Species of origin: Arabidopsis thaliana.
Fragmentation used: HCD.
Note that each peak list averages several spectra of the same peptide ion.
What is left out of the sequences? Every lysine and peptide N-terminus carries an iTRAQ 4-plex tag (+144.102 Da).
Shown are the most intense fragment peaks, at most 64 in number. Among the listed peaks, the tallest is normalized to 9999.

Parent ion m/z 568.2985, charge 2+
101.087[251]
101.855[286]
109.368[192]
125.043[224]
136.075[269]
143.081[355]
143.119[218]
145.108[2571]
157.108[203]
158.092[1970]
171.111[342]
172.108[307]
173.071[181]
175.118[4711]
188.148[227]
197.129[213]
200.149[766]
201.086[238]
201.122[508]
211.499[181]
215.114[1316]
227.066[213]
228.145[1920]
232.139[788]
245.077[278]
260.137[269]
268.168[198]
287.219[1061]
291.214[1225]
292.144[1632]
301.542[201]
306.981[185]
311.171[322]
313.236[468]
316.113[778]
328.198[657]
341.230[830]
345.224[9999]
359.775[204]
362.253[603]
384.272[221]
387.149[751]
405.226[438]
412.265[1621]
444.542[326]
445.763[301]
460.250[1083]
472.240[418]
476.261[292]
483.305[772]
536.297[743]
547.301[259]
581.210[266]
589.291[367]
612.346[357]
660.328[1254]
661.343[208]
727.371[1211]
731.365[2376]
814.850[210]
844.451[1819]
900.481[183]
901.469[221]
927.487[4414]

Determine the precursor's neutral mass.
Subtract 1.00728 from the m/z and multiply the result by 2: 1134.582 Da.

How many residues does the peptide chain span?
It contains 9 residues.

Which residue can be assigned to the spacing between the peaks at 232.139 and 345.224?
Taking the difference yields 113.085, in agreement with leucine or isoleucine (L/I), residue mass 113.084.

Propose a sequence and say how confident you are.
M[+15.9949]IAAEDIGR, very strong

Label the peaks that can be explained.
| m/z | ion |
|---|---|
| 143.081 | int(AA) |
| 143.119 | int(IG-CO) |
| 145.108 | tag ion |
| 157.108 | y1-H2O |
| 158.092 | y1-NH3 |
| 171.111 | int(IG) |
| 175.118 | y1 |
| 201.086 | int(AE) |
| 215.114 | y2-NH3 |
| 227.066 | int(ED-H2O) |
| 232.139 | y2 |
| 245.077 | int(ED) |
| 292.144 | b1 |
| 316.113 | int(AED) |
| 328.198 | y3-NH3 |
| 341.230 | b2-CH4SO |
| 345.224 | y3 |
| 387.149 | int(AAED) |
| 405.226 | b2 |
| 412.265 | b3-CH4SO |
| 460.250 | y4 |
| 476.261 | b3 |
| 483.305 | b4-CH4SO |
| 536.297 | precursor-CH4SO++ |
| 547.301 | b4 |
| 589.291 | y5 |
| 612.346 | b5-CH4SO |
| 660.328 | y6 |
| 661.343 | y6 isotope |
| 727.371 | b6-CH4SO |
| 731.365 | y7 |
| 844.451 | y8 |

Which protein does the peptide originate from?
Probable mitochondrial-processing peptidase subunit alpha-1, mitochondrial (MPPalpha1, Q9ZU25), residues 435 to 443; number of other genes with the same peptide: 1.

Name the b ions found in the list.
b1, b2, b3 and b4.

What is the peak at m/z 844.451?
m/z 844.451 = y8; the last 8 residues (IAAEDIGR), charge 1+.

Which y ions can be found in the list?
y1, y2, y3, y4, y5, y6, y7 and y8.